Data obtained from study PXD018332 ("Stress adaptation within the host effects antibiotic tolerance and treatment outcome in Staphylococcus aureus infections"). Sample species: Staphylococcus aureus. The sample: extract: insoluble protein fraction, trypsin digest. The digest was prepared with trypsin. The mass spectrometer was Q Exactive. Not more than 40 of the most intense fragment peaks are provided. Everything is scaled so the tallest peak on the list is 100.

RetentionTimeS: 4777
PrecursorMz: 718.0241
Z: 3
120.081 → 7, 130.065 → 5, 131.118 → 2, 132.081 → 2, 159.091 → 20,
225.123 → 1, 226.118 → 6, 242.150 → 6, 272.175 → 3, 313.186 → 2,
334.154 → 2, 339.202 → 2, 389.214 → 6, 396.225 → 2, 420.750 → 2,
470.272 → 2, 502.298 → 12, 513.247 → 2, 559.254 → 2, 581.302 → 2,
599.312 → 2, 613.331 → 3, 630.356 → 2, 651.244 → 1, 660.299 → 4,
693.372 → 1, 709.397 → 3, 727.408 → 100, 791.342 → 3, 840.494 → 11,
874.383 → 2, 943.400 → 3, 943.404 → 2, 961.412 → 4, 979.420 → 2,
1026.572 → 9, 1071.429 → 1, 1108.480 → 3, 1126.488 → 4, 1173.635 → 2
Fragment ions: 389.21: y4; 502.30: y5; 630.36: y6; 727.41: y7; 840.49: y8; 420.75: y8++; 1026.57: y9; 1173.64: y10; 242.15: b2; 313.19: b3; 559.25: b5; 660.30: b6; 791.34: b7; 979.42: b9; 1126.49: b10; 613.33: y6-NH3; 225.12: b2-NH3; 874.38: b8-H2O; 961.41: b9-H2O; 1108.48: b10-H2O; 226.12: int(PQ); 334.15: int(FW); 339.20: int(IPQ); 396.23: int(PQLG); 581.30: int(PQLGGQ); 120.08: immonium F; 159.09: immonium W
Peptide: LQAMDTMTSFWIPQLGGQK (99%)
Mass error: +0.6 ppm
Share of listed intensity explained: 89%
Bond coverage: 12 of 18
Order taken from the database: L1-Q2, M4-D5, T8-S9, G16-K19